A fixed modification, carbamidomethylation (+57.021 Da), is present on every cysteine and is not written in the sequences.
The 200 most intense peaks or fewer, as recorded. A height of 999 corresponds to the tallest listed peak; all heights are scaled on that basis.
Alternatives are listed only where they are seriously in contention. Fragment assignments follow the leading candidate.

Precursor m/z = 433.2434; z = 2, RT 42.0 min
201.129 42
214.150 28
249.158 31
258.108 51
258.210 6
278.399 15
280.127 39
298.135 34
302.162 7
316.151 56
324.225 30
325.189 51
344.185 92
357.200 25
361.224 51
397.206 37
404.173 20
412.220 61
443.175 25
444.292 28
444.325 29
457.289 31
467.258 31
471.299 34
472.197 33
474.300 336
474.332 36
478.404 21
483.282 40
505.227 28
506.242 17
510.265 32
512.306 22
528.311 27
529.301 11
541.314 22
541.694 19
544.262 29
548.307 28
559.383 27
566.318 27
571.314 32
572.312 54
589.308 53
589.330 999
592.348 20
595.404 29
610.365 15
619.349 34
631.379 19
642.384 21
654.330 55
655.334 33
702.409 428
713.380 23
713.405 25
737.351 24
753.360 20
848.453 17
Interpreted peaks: 249.158 is a2, 316.151 is int(DIS), 361.224 is y3, 474.300 is y4, 571.314 is y5-H2O, 572.312 is y5-NH3, 589.330 is y5, 702.409 is y6
Peptide call: YIDISVR
Confidence: 98%
PTMs: none
Chemical formula: C39H64N10O12
Calculated mass: 864.4705 Da
Error: +2.0 ppm
Explained intensity: 57%
Cleavages seen: 4 of 6
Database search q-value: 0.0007
Observed mass: 864.472 Da
Order not shown by the fragments: S5-R7

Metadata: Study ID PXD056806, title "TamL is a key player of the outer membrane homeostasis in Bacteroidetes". This sample is of Flavobacterium johnsoniae origin. Sample details: medium: CYE medium. Protein cleavage by trypsin. The instrument was timsTOF Pro.